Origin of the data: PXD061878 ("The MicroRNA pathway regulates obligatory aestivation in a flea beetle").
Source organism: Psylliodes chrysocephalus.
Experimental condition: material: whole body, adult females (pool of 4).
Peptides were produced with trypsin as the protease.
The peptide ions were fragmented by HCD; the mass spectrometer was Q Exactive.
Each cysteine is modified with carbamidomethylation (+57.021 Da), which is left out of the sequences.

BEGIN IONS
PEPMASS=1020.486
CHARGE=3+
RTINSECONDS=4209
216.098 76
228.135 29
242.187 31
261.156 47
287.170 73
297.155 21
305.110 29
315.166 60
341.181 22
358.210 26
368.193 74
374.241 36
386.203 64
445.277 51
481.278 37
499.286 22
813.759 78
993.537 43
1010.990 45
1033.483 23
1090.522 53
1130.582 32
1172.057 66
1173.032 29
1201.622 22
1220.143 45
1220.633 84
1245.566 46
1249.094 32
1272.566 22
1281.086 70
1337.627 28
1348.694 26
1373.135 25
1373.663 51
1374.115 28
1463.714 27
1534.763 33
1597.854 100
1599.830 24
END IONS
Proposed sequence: SAGVALAM[Oxidation]YNTDDSIADFAHSSFQVALNK - 99%
Monoisotopic mass: 3058.4342 Da; Bonds covered: 17 of 28; Protein: Isocitrate dehydrogenase [NADP] (PSYICH_LOCUS5210, A0A9P0CM69); Location: 207-235; Organism: Psylliodes chrysocephalus; Neutral mass: 3058.436 Da; Residues whose order the peaks leave open: S1-G3, T11-I15, S21-V25, N28-K29
Ion assignments: 216.098 b3; 228.135 int(QV); 261.156 y2; 287.170 a4; 297.155 b4-18; 315.166 b4; 358.210 a5; 368.193 b5-18; 374.241 y3; 386.203 b5; 445.277 y4; 481.278 b6-18; 499.286 b6; 993.537 y9; 1033.483 y19^2; 1090.522 y20^2; 1130.582 y10; 1172.057 y21^2; 1201.622 y11; 1245.566 y22^2; 1272.566 y23-17^2; 1281.086 y23^2; 1337.627 y24^2; 1348.694 y12; 1373.135 y25^2; 1463.714 y13; 1534.763 y14